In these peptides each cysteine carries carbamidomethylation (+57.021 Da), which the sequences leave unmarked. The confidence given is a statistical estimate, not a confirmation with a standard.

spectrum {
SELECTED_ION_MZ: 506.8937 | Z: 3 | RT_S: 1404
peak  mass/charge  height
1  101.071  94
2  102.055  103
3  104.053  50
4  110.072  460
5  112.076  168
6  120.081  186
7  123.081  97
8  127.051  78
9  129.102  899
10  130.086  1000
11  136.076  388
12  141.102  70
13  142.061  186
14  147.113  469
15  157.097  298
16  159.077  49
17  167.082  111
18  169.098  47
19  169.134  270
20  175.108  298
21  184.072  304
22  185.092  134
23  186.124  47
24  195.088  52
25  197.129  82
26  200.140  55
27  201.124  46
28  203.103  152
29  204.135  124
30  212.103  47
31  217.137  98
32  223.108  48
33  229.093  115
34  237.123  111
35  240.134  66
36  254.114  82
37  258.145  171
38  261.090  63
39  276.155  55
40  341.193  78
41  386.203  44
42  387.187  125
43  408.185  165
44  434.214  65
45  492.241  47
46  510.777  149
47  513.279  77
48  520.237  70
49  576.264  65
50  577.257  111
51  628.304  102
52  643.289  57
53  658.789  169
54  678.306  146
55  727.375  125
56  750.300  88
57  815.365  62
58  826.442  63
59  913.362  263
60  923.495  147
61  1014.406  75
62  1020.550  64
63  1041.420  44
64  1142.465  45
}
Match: TTYNRFCGDQEK - very high, 99%
Calculated monoisotopic mass: 1517.6569 Da; Explained intensity: 48%; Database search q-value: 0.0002; Source protein: GDP-fucose protein O-fucosyltransferase 2 (Pofut2, Q8VHI3); Neutral mass: 1517.659 Da; Residues whose order the peaks leave open: R5-C7, G8-Q10
Marked peaks:
ion	m/z
y1	147.113
y2	276.155
y5	576.264
y8++	520.237
y9++	577.257
y10++	658.789
b2	203.103
y1-H2O	129.102
y1-NH3	130.086
y2-H2O	258.145
y3-H2O	386.203
y3-NH3	387.187
b2-H2O	185.092
a2	175.108
YNR internal	434.214
immonium Q	101.071
immonium E	102.055
immonium F	120.081
immonium Y	136.076

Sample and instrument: The material is from Mus musculus. The sample: fraction: SAX fraction pH 11. The enzyme used for digestion was trypsin. Acquired with HCD fragmentation.